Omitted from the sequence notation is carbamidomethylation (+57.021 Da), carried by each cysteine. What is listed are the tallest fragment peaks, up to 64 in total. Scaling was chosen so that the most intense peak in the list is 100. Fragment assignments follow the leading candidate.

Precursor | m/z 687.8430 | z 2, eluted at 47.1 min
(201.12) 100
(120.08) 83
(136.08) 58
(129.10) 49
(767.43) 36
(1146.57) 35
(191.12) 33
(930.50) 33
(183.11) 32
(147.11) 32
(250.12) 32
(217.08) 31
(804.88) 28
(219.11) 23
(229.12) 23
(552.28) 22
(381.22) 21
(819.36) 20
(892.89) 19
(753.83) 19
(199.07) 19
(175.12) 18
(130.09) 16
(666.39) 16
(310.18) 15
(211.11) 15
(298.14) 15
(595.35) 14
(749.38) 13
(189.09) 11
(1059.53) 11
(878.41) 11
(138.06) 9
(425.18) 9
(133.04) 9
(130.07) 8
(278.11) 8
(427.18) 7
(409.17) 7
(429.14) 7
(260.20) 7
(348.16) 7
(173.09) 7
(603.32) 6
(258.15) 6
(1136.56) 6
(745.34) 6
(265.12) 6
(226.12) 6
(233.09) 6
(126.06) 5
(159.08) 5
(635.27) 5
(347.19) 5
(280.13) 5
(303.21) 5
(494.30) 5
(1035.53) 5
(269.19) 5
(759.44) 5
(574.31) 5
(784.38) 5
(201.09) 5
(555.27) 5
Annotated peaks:
147.11	y1
310.18	y2
381.22	y3
494.30	y4
595.35	y5
666.39	y6
767.43	y7
930.50	y8
1059.53	y9
1146.57	y10
229.12	b2
129.10	y1-18
130.09	y1-17
211.11	b2-18
298.14	b3-18
427.18	b4-18
201.12	a2
173.09	internal TA
189.09	internal SE-28
199.07	internal SE-18
217.08	internal SE
265.12	internal YT
136.08	imm Y
Match: EVSEYTATIAYK
Match confidence: confident
Error: -0.0 ppm | Cleavages seen: 10 of 11 | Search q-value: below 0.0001 | Protein match: Vitellogenin domain-containing protein (pum2, A0A8C4GTF6) | Residues: 957-968 | Organism: Dicentrarchus labrax | Observed mass: 1373.671 Da | Order not fixed by the main ion series: E1-V2

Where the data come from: Source organism: Dicentrarchus labrax. Sample details: material: blood serum. Protease: trypsin. MS used: Orbitrap Exploris 480.